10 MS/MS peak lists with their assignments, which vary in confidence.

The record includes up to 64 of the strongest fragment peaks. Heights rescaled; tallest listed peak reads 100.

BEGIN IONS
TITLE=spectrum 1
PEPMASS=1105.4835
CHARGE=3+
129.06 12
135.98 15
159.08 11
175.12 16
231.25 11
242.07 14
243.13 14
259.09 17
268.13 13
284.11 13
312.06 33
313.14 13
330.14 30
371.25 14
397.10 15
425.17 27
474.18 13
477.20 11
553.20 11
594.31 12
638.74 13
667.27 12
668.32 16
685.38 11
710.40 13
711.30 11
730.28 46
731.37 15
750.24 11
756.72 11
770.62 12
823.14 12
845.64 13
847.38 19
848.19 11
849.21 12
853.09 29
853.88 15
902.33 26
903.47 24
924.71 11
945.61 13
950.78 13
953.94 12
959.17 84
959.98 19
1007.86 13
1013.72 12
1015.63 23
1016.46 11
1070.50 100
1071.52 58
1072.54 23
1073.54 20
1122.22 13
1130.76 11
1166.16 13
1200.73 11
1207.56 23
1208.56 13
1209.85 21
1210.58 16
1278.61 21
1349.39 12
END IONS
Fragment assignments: 135.98 [Y immonium], 175.12 [y1], 259.09 [b2], 312.06 [b3-H2O], 330.14 [b3], 425.17 [y3], 553.20 [b5-H2O], 667.27 [b6-H2O], 668.32 [b6-NH3], 685.38 [b6], 730.28 [y6], 731.37 [y6 isotope], 853.09 [y16-H3PO4 2+], 959.17 [y18-H3PO4 2+ or y17 2+], 1007.86 [y18 2+], 1015.63 [y19-H3PO4 2+], 1070.50 [y9], 1122.22 [y20 2+ or b22-H3PO4 2+], 1166.16 [y22-H3PO4 2+], 1207.56 [y10], 1208.56 [y10 isotope], 1278.61 [y11]
Proposed sequence: EEALQNISADDLPDSAS[+79.9663]QAAHPQDSAFSYR via the M+1 peak 55%; EEALQNISADDLPDS[+79.9663]ASQAAHPQDSAFSYR via the M+1 peak 40%
Species: Mus musculus

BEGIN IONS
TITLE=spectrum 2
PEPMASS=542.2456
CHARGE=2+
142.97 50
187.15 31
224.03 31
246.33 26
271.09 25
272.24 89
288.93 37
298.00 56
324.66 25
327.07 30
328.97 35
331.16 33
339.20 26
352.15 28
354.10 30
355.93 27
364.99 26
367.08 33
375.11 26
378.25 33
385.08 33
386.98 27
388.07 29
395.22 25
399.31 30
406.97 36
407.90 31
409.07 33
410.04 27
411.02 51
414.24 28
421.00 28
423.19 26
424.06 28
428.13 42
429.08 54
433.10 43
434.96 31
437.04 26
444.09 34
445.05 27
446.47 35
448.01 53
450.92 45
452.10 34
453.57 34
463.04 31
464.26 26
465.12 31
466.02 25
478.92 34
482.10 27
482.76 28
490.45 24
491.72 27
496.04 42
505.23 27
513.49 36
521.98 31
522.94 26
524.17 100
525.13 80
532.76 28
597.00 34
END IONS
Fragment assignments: nothing assigned
Proposed sequence: unknown

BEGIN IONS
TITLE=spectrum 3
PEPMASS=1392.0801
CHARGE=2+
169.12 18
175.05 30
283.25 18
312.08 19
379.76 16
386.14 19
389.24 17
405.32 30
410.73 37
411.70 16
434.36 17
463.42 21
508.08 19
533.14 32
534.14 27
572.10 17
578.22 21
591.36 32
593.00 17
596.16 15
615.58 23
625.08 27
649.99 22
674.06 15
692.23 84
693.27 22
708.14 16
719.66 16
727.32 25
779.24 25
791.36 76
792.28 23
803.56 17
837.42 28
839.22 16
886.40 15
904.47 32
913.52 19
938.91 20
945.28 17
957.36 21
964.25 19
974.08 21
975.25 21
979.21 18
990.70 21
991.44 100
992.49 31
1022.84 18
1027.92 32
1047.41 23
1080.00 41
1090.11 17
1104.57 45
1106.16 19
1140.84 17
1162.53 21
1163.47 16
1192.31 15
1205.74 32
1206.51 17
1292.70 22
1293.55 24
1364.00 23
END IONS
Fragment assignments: 175.05 [y1], 405.32 [y3], 591.36 [y5], 692.23 [y6], 693.27 [y6 isotope], 791.36 [y7], 792.28 [y7 isotope], 886.40 [y8-H2O or b7-NH3], 904.47 [y8], 991.44 [y9], 992.49 [y9 isotope], 1104.57 [y10], 1205.74 [y11], 1292.70 [y12]
Proposed sequence: DNS[+79.9663]IS[+79.9663]PESDVDTASTISLVTGETER 40%; DNSIS[+79.9663]PES[+79.9663]DVDTASTISLVTGETER 20%; DNSIS[+79.9663]PESDVDT[+79.9663]ASTISLVTGETER 15%; DNS[+79.9663]ISPES[+79.9663]DVDTASTISLVTGETER 10%
Species: Mus musculus

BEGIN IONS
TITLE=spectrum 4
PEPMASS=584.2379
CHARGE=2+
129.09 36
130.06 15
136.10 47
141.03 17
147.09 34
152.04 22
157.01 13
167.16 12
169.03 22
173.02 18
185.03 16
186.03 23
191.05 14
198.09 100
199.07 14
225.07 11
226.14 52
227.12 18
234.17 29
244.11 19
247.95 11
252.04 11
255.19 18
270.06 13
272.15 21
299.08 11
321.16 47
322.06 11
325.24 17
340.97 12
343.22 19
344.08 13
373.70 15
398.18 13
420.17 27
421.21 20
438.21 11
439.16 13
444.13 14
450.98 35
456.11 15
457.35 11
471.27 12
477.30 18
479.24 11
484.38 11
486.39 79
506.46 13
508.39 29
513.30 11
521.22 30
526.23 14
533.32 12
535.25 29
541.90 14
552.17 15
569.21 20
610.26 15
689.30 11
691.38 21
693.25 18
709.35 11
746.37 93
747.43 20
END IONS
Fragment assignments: 129.09 [y1-H2O], 147.09 [y1], 225.07 [b2], 226.14 [b3-H3PO4], 234.17 [y2], 321.16 [y3], 420.17 [y4], 521.22 [y5], 535.25 [prec-H3PO4 2+], 689.30 [y7-H3PO4], 746.37 [y8-H3PO4], 747.43 [y8-H3PO4 isotope]
Proposed sequence: GS[+79.9663]VGS[+79.9663]VTVSSK 95%
Formula: C41H76N12O23P2 | Calculated mass: 1166.4622 Da | Cleavages seen: 6 of 10 | Species: Mus musculus

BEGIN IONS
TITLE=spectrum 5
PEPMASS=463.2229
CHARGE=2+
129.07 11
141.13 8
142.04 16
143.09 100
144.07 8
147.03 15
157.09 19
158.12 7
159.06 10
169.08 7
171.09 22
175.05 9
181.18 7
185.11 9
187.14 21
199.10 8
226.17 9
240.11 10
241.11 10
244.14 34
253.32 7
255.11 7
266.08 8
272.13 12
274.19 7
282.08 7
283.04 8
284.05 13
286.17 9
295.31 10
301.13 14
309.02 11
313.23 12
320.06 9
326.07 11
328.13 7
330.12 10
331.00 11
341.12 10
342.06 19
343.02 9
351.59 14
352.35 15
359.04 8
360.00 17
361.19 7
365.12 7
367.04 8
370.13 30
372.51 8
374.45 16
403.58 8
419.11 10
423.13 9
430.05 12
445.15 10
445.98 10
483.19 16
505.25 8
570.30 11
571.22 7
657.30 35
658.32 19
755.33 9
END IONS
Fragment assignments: 129.07 [y1-H2O], 143.09 [a2], 147.03 [y1], 171.09 [b2], 240.11 [b3-H2O], 244.14 [y2], 313.23 [y3-H3PO4], 370.13 [y4-H3PO4], 483.19 [y5-H3PO4], 570.30 [y6-H3PO4], 657.30 [y7-H3PO4], 658.32 [y7-H3PO4 isotope], 755.33 [y7]
Proposed sequence: GLSSLGS[+79.9663]PK 80%; GLSS[+79.9663]LGSPK 15%
Species: Mus musculus

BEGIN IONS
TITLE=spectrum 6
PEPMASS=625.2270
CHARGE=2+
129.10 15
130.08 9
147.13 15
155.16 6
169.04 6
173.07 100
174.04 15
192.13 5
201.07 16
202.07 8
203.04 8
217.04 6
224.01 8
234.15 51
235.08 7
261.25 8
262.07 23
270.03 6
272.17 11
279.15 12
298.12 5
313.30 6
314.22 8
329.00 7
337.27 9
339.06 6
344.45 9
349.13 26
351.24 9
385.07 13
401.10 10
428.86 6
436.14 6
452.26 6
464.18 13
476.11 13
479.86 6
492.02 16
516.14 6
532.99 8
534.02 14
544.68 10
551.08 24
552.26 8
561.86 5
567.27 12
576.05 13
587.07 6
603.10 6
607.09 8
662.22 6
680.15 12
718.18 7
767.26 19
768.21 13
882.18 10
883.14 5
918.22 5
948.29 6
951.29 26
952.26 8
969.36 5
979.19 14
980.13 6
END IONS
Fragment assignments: 129.10 [y1-H2O], 147.13 [y1], 173.07 [a2], 201.07 [b2], 217.04 [y2-NH3], 234.15 [y2], 270.03 [b3-H3PO4], 349.13 [y3], 385.07 [b4-H3PO4], 464.18 [y4], 476.11 [y9-H3PO4 2+], 551.08 [y5], 662.22 [y6-H2O], 680.15 [y6], 767.26 [y7], 882.18 [y8], 918.22 [b9-H3PO4], 951.29 [y9-H3PO4], 952.26 [y9-H3PO4 isotope]
Proposed sequence: SLS[+79.9663]DSESDDSK 95%
Formula: C44H73N12O28P | Calculated mass: 1248.4395 Da | Cleavages seen: 9 of 10 | Species: Mus musculus

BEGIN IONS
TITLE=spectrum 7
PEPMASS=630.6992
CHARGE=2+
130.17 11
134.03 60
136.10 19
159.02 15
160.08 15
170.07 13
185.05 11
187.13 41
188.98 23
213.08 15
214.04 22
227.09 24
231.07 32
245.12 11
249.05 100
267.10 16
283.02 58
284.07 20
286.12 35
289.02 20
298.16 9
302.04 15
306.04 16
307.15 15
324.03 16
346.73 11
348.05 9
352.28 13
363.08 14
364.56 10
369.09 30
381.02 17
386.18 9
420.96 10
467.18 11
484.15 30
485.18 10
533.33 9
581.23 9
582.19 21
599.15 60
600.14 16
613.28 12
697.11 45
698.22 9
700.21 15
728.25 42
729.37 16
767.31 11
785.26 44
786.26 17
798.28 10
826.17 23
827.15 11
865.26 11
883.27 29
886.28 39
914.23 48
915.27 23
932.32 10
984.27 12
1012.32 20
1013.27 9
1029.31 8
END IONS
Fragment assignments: 134.03 [y1], 231.07 [y2-H2O], 249.05 [y2], 286.12 [b2], 369.09 [b3-H3PO4], 467.18 [b3], 484.15 [b4-H3PO4], 485.18 [b4-H3PO4 isotope], 582.19 [b4], 599.15 [b5-H3PO4], 600.14 [b5-H3PO4 isotope], 697.11 [b5], 698.22 [b5 isotope], 728.25 [b6-H3PO4], 729.37 [b6-H3PO4 isotope], 785.26 [b7-H3PO4], 786.26 [b7-H3PO4 isotope], 798.28 [a6], 826.17 [b6], 827.15 [b6 isotope], 865.26 [b7-H2O], 883.27 [b7], 914.23 [b8-H3PO4], 915.27 [b8-H3PO4 isotope], 984.27 [a8], 1012.32 [b8], 1013.27 [b8 isotope], 1029.31 [b9-H3PO4]
Proposed sequence: RET[+79.9663]DDEGEDD 99%
Formula: C43H66N13O29P | Calculated mass: 1259.3827 Da | Cleavages seen: 8 of 9 | Species: Mus musculus

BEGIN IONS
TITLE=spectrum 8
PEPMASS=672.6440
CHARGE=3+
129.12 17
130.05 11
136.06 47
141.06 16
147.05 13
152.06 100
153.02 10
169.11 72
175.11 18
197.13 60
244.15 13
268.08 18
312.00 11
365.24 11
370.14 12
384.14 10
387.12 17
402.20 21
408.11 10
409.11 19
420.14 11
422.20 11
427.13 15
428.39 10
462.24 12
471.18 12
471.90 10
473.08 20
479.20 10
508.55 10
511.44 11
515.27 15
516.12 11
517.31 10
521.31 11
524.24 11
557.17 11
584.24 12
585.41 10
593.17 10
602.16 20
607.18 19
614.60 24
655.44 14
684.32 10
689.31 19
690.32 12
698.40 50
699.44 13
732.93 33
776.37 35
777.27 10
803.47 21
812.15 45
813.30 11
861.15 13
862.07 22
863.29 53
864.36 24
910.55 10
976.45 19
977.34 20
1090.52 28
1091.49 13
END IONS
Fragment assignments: 169.11 [a2], 175.11 [y1], 197.13 [b2], 370.14 [y3-NH3], 387.12 [y3], 471.90 [b10-H3PO4 2+], 515.27 [y5], 584.24 [y6-H2O], 602.16 [y6], 655.44 [b13-H2O 2+], 689.31 [y7], 732.93 [y15-H2O 2+], 776.37 [y8], 777.27 [y8 isotope], 812.15 [y17-H3PO4 2+], 861.15 [y17 2+], 863.29 [y9], 864.36 [y9 isotope], 910.55 [y18 2+], 976.45 [y10], 1090.52 [y11], 1091.49 [y11 isotope]
Proposed sequence: VPVAS[+79.9663]PSAHNISSSSGAPDR 55%; VPVASPS[+79.9663]AHNISSSSGAPDR 40%
Species: Mus musculus

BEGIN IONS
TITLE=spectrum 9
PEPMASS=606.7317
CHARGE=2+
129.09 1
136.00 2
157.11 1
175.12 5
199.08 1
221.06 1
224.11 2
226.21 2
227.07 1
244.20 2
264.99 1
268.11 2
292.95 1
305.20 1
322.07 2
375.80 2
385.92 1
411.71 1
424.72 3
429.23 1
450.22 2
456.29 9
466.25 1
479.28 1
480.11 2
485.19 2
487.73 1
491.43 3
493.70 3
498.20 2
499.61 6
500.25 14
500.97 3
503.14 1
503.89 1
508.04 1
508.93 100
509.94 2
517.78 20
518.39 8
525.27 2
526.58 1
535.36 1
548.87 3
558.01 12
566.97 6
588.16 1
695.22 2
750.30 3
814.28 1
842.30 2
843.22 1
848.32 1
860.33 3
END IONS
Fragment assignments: 175.12 [y1], 450.22 [y3], 485.19 [y7 2+], 498.20 [b5-H3PO4], 558.01 [prec-H3PO4 2+]
Proposed sequence: RSQGS[+79.9663]S[+79.9663]QFR 90%
Formula: C42H71N17O21P2 | Calculated mass: 1211.4486 Da | Cleavages seen: 3 of 8 | Species: Mus musculus

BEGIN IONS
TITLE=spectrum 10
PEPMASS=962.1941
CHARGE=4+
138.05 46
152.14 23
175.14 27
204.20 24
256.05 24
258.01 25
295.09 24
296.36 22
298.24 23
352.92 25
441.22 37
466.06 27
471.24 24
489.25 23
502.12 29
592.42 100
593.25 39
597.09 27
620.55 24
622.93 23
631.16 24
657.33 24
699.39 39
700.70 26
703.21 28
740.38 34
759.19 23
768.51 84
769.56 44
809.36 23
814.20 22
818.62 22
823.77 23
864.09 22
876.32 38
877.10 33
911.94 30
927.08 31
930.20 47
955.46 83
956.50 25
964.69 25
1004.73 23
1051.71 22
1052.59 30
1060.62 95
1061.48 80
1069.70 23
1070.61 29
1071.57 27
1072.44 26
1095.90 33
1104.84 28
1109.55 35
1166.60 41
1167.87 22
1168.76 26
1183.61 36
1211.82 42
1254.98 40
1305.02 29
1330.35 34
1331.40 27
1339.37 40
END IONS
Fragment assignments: nothing assigned
Proposed sequence: unidentified

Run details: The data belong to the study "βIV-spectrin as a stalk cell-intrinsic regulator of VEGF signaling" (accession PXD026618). This sample is of Mus musculus origin. Recorded on Orbitrap Fusion Lumos. Fragments were measured at unit resolution, so match them within 0.5 m/z.